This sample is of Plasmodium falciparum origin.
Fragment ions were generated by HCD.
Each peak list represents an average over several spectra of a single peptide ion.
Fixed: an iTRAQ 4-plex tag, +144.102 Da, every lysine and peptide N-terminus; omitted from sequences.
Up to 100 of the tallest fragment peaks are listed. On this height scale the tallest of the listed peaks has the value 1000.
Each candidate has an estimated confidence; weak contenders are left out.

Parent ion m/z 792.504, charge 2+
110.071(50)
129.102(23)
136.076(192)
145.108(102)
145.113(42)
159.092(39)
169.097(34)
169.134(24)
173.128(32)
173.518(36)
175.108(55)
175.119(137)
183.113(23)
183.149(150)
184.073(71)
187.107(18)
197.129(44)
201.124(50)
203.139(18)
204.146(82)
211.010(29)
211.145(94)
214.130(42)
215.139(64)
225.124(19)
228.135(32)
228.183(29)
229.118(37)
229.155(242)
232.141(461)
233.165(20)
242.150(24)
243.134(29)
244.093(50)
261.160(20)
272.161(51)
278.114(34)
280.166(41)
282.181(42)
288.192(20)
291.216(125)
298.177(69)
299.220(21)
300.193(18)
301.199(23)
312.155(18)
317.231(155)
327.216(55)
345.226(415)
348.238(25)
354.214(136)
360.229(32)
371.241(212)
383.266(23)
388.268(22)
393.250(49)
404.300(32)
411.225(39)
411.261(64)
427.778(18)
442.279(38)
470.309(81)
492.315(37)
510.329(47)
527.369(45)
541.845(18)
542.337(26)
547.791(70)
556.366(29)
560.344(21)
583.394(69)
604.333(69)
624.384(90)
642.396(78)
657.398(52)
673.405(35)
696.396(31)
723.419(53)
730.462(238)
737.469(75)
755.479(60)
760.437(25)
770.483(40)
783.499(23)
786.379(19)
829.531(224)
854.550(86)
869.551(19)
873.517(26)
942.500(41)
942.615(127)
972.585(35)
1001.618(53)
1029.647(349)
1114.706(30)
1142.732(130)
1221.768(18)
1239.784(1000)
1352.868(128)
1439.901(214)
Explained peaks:
y1 175.119
y3 371.241
y4 470.309
y5 583.394
y6 730.462
y7 829.531
y8 942.615
y9 1029.647
y10 1142.732
y11 1239.784
y12 1352.868
b1 232.141
b2 345.226
b3 442.279
b5 642.396
b6 755.479
b7 854.550
b8 1001.618
b9 1114.706
y3-17 354.214
y11-18 1221.768
b2-18 327.216
b5-18 624.384
b6-18 737.469
a1 204.146
a2 317.231
precursor-18^2+ 783.499
int(VP-28) 169.134
int(IS-28) 173.128
int(IS-18) 183.113
int(LP-28) 183.149
int(VP) 197.129
int(IS) 201.124
int(LP) 211.145
int(FL-28) 233.165
int(FL) 261.160
int(PIS-18) 280.166
int(SLV-18) 282.181
int(PIS) 298.177
int(SLV) 300.193
int(LVF) 360.229
int(LPIS) 411.261
int(PISLV) 510.329
int(PISLVF) 657.398
intact tag 145.108
Candidate: SLPISLVFLVPVR (99%)
Elemental formula: C74[13C]3H130N17[15N]O17 | Explained intensity: 68% | Bonds covered: 11 of 12